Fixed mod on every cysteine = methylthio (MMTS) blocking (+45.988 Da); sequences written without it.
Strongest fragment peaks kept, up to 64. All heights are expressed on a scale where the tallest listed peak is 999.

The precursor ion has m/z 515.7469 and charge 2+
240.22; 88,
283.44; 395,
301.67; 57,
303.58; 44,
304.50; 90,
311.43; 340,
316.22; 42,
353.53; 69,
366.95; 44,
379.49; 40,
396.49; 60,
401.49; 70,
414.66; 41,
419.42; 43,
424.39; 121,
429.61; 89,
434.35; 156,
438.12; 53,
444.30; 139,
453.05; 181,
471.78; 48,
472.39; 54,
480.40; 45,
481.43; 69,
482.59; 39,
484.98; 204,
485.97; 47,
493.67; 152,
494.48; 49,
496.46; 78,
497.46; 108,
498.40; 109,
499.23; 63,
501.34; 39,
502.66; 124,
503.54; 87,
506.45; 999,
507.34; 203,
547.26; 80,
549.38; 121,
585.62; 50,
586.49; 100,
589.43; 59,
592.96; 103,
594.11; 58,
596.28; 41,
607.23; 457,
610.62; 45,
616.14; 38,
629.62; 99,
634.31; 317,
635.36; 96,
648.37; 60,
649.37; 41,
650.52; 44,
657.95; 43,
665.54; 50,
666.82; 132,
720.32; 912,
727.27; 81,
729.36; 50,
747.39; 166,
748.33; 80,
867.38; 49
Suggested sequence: YFLTSDER (prob. 0.99)
PTMs: none
Molecular formula: C46H67N11O16
Error: +2.4 ppm
Bonds covered: 5 of 7
Protein match: PABS domain-containing protein (BEMITA_LOCUS11281, A0A9P0F7W4)
Precursor neutral mass: 1029.479 Da
Order taken from the database: D6-R8
Fragment assignments:
240.22; 88 = ?,
283.44; 395 = a2+,
301.67; 57 = ?,
303.58; 44 = ?,
304.50; 90 = y2+ or y5++,
311.43; 340 = b2+,
316.22; 42 = ?,
353.53; 69 = ?,
366.95; 44 = ?,
379.49; 40 = ?,
396.49; 60 = a3+,
401.49; 70 = ?,
414.66; 41 = ?,
419.42; 43 = y3+,
424.39; 121 = b3+,
429.61; 89 = ?,
434.35; 156 = y7++,
438.12; 53 = ?,
444.30; 139 = ?,
453.05; 181 = ?,
471.78; 48 = ?,
472.39; 54 = ?,
480.40; 45 = ?,
481.43; 69 = ?,
482.59; 39 = ?,
484.98; 204 = ?,
485.97; 47 = ?,
493.67; 152 = ?,
494.48; 49 = ?,
496.46; 78 = ?,
497.46; 108 = a4+,
498.40; 109 = ?,
499.23; 63 = ?,
501.34; 39 = ?,
502.66; 124 = ?,
503.54; 87 = ?,
506.45; 999 = y4+,
507.34; 203 = y4+ 13C,
547.26; 80 = ?,
549.38; 121 = ?,
585.62; 50 = ?,
586.49; 100 = ?,
589.43; 59 = y5-H2O+,
592.96; 103 = ?,
594.11; 58 = ?,
596.28; 41 = ?,
607.23; 457 = y5+,
610.62; 45 = ?,
616.14; 38 = ?,
629.62; 99 = ?,
634.31; 317 = ?,
635.36; 96 = ?,
648.37; 60 = ?,
649.37; 41 = ?,
650.52; 44 = ?,
657.95; 43 = ?,
665.54; 50 = ?,
666.82; 132 = ?,
720.32; 912 = y6+,
727.27; 81 = ?,
729.36; 50 = ?,
747.39; 166 = ?,
748.33; 80 = ?,
867.38; 49 = ?

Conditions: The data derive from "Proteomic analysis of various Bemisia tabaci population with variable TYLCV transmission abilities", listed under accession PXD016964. The sample derives from Bemisia tabaci. Sample details: material: whole adult insects; medium: cotton seedlings. The digesting enzyme was trypsin. Acquisition instrument: LTQ Orbitrap Velos. The fragment scans are low resolution (about ±0.5 m/z).